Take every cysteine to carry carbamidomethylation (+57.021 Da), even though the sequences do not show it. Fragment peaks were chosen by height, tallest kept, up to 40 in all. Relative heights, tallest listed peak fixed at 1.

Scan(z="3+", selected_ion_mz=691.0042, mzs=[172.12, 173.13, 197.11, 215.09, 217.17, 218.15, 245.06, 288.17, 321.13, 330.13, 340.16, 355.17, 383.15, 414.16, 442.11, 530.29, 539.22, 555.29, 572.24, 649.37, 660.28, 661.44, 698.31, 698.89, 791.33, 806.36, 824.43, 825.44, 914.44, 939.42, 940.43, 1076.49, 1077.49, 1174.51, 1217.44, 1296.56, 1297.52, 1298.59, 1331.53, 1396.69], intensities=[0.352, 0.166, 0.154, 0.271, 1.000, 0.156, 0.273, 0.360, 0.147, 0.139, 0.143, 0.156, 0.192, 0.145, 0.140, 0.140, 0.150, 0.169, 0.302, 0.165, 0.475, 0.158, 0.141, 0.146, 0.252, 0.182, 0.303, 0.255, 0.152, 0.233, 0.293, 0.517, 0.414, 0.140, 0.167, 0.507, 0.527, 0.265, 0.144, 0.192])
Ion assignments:
a2 217.17
b2 245.06
y2 288.17
y9+++ 414.16
y4 530.29
y8++ 539.22
y5-NH3 660.28
y5-NH3 isotope 661.44
y6-H2O or y13++ 806.36
y6 824.43
y15++ 914.44
y7 939.42
b16-NH3++ or b16-H2O++ 940.43
y8 1076.49
y8 isotope 1077.49
y10 1296.56
Likeliest peptide: MLTDSQVGYHDFFLELR
ID confidence: secure
Runners-up: none found
Mods: none; Formula: C94H139N23O28S; Calculated mass: 2069.9881 Da; Mass error: +1.3 ppm; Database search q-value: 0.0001; Organism: Trichodesmium erythraeum; Observed mass: 2069.991 Da; Order not shown by the fragments: M1-L2, T3-V7, L14-E15, L16-R17

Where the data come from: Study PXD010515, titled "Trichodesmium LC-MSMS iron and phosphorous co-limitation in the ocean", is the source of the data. This one is from Trichodesmium erythraeum IMS101. Sample details: strain: IMS101. For digestion, trypsin was used. Recorded on Orbitrap Fusion. Fragments were measured at unit resolution, so match them within 0.5 m/z.